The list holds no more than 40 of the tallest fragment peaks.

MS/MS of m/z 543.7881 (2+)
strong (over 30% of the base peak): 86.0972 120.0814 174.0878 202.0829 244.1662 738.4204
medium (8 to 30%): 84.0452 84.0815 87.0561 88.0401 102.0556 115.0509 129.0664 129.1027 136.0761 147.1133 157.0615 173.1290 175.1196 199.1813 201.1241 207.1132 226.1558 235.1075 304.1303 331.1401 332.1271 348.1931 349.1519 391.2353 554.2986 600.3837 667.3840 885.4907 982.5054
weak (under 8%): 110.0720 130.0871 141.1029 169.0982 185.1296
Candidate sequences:
1. NSFAIYFPK - firm
PTMs: none | Precursor mass error: +6.5 ppm | Matched intensity: 78% | Cleavages seen: 7 of 8 | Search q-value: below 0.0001 | Source protein: H2B.W histone 2 (H2bw2, Q9DAB5) | Residues: 134-142 | Precursor neutral mass: 1085.562 Da | Residues whose order the peaks leave open: N1-S2
Identified fragments: y1 at 147.1133, y2 at 244.1662, y3 at 391.2353, y4 at 554.2986, y5 at 667.3840, y6 at 738.4204, y7 at 885.4907, b2 at 202.0829, b3 at 349.1519, y1-H2O at 129.1027, y1-NH3 at 130.0871, y2-H2O at 226.1558, b3-H2O at 331.1401, b3-NH3 at 332.1271, a1 at 87.0561, a2 at 174.0878, AI internal at 185.1296, SF-CO internal at 207.1132, SF internal at 235.1075, AIY internal at 348.1931, imm K-NH3 at 84.0815, imm L/I at 86.0972, imm F at 120.0814, imm Y at 136.0761

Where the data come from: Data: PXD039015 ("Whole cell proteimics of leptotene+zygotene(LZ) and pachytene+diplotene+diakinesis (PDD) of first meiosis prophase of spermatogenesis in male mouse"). Taxon: Mus musculus. Proteins were proteolysed with trypsin. Measured on Q Exactive Plus (HCD).